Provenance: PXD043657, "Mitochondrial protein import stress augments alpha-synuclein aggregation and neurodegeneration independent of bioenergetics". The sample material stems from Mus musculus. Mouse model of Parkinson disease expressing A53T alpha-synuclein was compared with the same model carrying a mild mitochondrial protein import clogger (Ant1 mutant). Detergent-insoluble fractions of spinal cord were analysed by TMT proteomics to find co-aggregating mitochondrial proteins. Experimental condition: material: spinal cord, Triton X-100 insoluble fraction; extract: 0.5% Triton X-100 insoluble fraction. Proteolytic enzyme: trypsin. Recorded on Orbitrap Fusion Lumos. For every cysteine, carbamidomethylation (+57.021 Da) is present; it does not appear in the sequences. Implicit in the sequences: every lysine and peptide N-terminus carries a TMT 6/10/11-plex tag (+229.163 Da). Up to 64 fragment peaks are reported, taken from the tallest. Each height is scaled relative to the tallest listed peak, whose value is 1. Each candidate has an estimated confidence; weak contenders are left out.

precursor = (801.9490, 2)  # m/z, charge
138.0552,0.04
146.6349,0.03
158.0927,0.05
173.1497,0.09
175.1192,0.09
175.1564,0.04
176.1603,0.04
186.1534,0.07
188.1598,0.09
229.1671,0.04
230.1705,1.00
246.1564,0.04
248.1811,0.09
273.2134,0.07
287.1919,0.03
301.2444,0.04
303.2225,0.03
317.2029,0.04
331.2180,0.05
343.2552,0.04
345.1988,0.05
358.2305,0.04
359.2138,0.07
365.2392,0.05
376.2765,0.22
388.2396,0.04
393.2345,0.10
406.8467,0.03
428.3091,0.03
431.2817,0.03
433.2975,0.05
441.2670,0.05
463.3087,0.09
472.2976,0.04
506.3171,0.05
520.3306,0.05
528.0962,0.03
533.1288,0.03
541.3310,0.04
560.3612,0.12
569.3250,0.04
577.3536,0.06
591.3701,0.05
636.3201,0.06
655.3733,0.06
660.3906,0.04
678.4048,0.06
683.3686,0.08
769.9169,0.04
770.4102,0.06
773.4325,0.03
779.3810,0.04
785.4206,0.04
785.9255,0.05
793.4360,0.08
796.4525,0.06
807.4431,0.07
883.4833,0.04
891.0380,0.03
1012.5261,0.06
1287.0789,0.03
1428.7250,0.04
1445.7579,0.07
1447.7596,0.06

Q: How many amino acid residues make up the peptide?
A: 11 residues.

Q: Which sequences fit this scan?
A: PNQNLSEASGK 99%

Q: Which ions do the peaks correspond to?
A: y1+ at 376.2765, y2+ at 433.2975, y3+ at 520.3306, y4+ at 591.3701, y6+ at 807.4431, b2+ at 441.2670, b3+ at 569.3250, b4+ at 683.3686, b5+ at 796.4525, b6+ at 883.4833, b7+ at 1012.5261, a3+ at 541.3310, a4+ at 655.3733, precursor-NH3++ at 793.4360, cleaved tag at 230.1705

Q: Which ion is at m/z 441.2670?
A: The peak at m/z 441.2670 is assigned to b2+, which represents the first 2 residues (PN), charge 1+.

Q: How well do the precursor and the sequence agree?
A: The theoretical m/z is 801.9462, which gives an error of +3.5 ppm.

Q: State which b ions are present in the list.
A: b2, b3, b4, b5, b6 and b7.

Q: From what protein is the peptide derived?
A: Synaptopodin (Synpo, Q8CC35), residues 700 to 710.